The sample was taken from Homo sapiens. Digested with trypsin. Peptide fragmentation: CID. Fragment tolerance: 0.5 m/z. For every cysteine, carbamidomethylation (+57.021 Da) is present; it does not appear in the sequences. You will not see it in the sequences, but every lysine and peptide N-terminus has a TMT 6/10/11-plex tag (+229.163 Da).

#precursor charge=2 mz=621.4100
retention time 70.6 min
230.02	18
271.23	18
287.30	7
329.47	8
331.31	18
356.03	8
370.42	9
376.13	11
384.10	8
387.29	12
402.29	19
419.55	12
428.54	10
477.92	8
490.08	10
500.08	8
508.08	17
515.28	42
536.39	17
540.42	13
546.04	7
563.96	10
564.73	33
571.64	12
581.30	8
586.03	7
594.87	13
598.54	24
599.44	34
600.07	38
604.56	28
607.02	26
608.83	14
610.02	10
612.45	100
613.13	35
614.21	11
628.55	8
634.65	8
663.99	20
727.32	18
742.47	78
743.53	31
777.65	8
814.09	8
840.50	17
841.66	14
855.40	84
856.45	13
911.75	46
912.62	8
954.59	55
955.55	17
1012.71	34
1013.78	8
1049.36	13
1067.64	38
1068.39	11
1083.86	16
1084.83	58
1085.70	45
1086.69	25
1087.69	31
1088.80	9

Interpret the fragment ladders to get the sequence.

A precursor at m/z 621.4100 with charge 2+ means a neutral mass of 1240.805 Da.

y series, C-terminal end first, starting from the mass of water plus a proton (19.018):
y? 387.29: +368.27 = unidentified residues
y? 727.32: +340.03 = unidentified residues
y? 840.50: +113.18 = L/I
y? 911.75: +71.25 = A
Going from the last y ion to the whole peptide (MH+): 330.06 = T with the terminal +229.16

b series, N-terminal end first, starting from the mass of a proton (1.007):
b1 331.31: +330.30 = T with the terminal +229.16
b2 402.29: +70.98 = A
b3 515.28: +112.99 = L/I
b4 628.55: +113.27 = L/I
b5 742.47: +113.92 = N
b6 855.40: +112.93 = L/I
b7 954.59: +99.19 = V
b8 1067.64: +113.05 = L/I
Going from the last b ion to the whole peptide (MH+ minus water): 156.16 = R

So the match is TALLNIVLR, and its mass works out to 1240.807 Da. Note that the steps do not separate L from I.

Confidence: 0.99
What each peak is:
| m/z | ion |
|---|---|
| 387.29 | y3 |
| 727.32 | y6 |
| 840.50 | y7 |
| 911.75 | y8 |
| 331.31 | b1 |
| 402.29 | b2 |
| 515.28 | b3 |
| 628.55 | b4 |
| 742.47 | b5 |
| 855.40 | b6 |
| 954.59 | b7 |
| 1067.64 | b8 |
| 271.23 | y2-NH3 |
| 384.10 | b2-H2O |
| 612.45 | precursor-H2O++ |
| 743.53 | b5 iso1 |
| 856.45 | b6 iso1 |
| 912.62 | y8 iso1 |
| 955.55 | b7 iso1 |